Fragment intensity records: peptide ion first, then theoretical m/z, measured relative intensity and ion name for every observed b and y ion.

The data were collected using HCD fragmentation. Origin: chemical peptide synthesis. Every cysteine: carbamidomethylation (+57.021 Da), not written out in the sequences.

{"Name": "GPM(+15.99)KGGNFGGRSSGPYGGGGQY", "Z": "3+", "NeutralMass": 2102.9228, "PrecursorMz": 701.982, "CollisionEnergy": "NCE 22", "ms2": {"155.0815": [1, "b2"],"182.0812": [71, "y1"],"302.1169": [2, "b3"],"310.1397": [17, "y2"],"329.6525": [1, "b7^2+"],"367.1612": [7, "y3"],"403.1867": [2, "b8^2+"],"424.1827": [5, "y4"],"430.2119": [2, "b4"],"431.6974": [2, "b9^2+"],"460.2082": [1, "b10^2+"],"481.2041": [8, "y5"],"487.2333": [1, "b5"],"538.2256": [25, "y6"],"544.2548": [1, "b6"],"581.7747": [7, "b12^2+"],"593.2678": [5, "y12^2+"],"625.2908": [18, "b13^2+"],"650.2892": [2, "y14^2+"],"653.8015": [29, "b14^2+"],"658.2977": [2, "b7"],"702.3279": [67, "b15^2+"],"723.8235": [1, "y15^2+"],"783.8596": [100, "b16^2+"],"798.3417": [5, "y8"],"805.3661": [1, "b8"],"812.3702": [47, "b17^2+"],"840.8810": [44, "b18^2+"],"855.3632": [5, "y9"],"862.3876": [1, "b9"],"869.3917": [52, "b19^2+"],"897.9025": [49, "b20^2+"],"901.9139": [1, "y19^2+"],"942.3952": [1, "y10"],"961.9318": [91, "b21^2+"],"975.4316": [1, "y20^2+"],"1029.4272": [1, "y11"],"1242.5498": [1, "y13"],"1299.5713": [1, "y14"]}}

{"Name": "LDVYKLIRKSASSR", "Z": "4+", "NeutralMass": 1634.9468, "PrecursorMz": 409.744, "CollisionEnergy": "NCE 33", "ms2": {"175.1190": [11, "y1"],"229.1183": [7, "b2"],"262.1510": [2, "y2"],"318.1772": [1, "y6^2+"],"328.1867": [2, "b3"],"339.8770": [1, "y9^3+"],"349.1830": [4, "y3"],"382.5753": [5, "y10^3+"],"396.2278": [6, "y7^2+"],"420.2201": [4, "y4"],"436.9297": [22, "y11^3+"],"452.7698": [29, "y8^2+"],"469.9525": [11, "y12^3+"],"507.2521": [6, "y5"],"508.2949": [33, "y13^3+"],"509.3118": [94, "y9^2+"],"565.3582": [6, "b9^2+"],"573.3593": [92, "y10^2+"],"619.3450": [1, "b5"],"635.3471": [6, "y6"],"654.8909": [100, "y11^2+"],"704.4252": [1, "y12^2+"],"1001.6143": [1, "b8"]}}

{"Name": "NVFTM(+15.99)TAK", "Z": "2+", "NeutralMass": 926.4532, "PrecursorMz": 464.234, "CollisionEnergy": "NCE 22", "ms2": {"147.1128": [1, "y1"],"214.1186": [28, "b2"],"218.1499": [1, "y2"],"319.1976": [1, "y3"],"357.6782": [2, "y6^2+"],"361.1870": [4, "b3"],"407.2124": [3, "y7^2+"],"462.2347": [1, "b4"],"466.2330": [2, "y4"],"567.2807": [14, "y5"],"714.3491": [100, "y6"],"813.4175": [1, "y7"]}}

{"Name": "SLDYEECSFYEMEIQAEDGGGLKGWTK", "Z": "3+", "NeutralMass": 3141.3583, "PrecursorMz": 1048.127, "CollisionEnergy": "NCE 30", "ms2": {"147.1128": [6, "y1"],"201.1234": [49, "b2"],"248.1605": [16, "y2"],"316.1503": [100, "b3"],"434.2398": [6, "y3"],"452.2560": [6, "y9^2+"],"479.2137": [9, "b4"],"491.2613": [32, "y4"],"509.7694": [3, "y10^2+"],"574.2908": [2, "y11^2+"],"608.2562": [12, "b5"],"609.8093": [6, "y12^2+"],"619.3562": [12, "y5"],"673.8386": [7, "y13^2+"],"730.3806": [8, "y14^2+"],"732.4403": [3, "y6"],"737.2988": [5, "b6"],"789.4617": [5, "y7"],"794.9019": [4, "y15^2+"],"846.4832": [7, "y8"],"860.4222": [10, "y16^2+"],"903.5047": [44, "y9"],"924.9435": [10, "y17^2+"],"1006.4751": [24, "y18^2+"],"1018.5316": [23, "y10"],"1080.0093": [15, "y19^2+"],"1123.5254": [22, "y20^2+"],"1147.5742": [22, "y11"],"1203.5406": [25, "y21^2+"],"1218.6113": [41, "y12"],"1268.0620": [20, "y22^2+"],"1332.5833": [15, "y23^2+"],"1346.6699": [29, "y13"],"1414.1149": [7, "y24^2+"],"1459.7540": [17, "y14"],"1471.6284": [10, "y25^2+"],"1588.7965": [7, "y15"],"1848.8796": [2, "y17"]}}